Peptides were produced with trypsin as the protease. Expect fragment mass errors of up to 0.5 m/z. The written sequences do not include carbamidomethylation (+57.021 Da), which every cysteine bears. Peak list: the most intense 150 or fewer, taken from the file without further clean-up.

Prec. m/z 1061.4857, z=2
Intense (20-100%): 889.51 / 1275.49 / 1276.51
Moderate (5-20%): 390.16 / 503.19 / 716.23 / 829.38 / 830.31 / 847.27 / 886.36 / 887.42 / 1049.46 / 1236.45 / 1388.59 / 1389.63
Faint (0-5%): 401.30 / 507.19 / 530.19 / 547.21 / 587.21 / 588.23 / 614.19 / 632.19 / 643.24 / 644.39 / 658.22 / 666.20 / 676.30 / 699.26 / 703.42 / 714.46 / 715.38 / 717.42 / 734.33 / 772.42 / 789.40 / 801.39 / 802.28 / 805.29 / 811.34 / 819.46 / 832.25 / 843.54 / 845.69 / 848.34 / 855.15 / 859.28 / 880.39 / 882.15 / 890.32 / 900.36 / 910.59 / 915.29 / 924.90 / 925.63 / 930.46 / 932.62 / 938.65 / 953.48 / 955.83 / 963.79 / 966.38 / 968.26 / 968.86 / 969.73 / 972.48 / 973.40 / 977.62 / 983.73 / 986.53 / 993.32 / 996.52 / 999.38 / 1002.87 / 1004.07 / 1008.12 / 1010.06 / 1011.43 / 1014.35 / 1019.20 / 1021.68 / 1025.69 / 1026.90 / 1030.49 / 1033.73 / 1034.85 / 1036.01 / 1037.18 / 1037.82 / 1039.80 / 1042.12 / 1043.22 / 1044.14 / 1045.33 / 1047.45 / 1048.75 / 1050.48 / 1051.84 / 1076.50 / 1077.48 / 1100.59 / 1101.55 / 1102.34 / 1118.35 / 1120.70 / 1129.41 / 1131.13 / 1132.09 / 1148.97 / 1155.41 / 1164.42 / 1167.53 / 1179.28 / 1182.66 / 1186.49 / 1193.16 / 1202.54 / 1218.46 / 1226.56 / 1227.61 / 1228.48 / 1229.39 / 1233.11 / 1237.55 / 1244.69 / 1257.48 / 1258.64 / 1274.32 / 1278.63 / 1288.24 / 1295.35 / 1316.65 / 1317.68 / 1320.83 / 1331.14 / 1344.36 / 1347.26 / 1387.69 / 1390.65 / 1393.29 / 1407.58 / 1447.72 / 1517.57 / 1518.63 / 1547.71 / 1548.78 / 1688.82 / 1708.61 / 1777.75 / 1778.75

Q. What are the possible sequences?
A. EGSAPYEIPEYPIEENER (high, 99%)

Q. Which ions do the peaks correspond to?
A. 587.21 -> b6-H2O, 588.23 -> b6-H2O isotope, 716.23 -> b7-H2O, 717.42 -> b7-H2O isotope, 734.33 -> b7, 819.46 -> a8, 829.38 -> b8-H2O, 847.27 -> b8, 848.34 -> b8 isotope, 886.36 -> y7, 887.42 -> y7 isotope, 889.51 -> y14^2+, 924.90 -> y15^2+, 1049.46 -> y8, 1050.48 -> y8 isotope, 1218.46 -> b11-H2O, 1236.45 -> b11, 1237.55 -> b11 isotope, 1275.49 -> y10, 1276.51 -> y10 isotope, 1388.59 -> y11, 1389.63 -> y11 isotope, 1517.57 -> y12, 1518.63 -> y12 isotope, 1547.71 -> a14, 1777.75 -> y14, 1778.75 -> y14 isotope

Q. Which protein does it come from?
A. AMP deaminase (A0A8W8L5V8), residues 65 to 82; number of other genes with the same peptide: 1.

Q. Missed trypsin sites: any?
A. None present.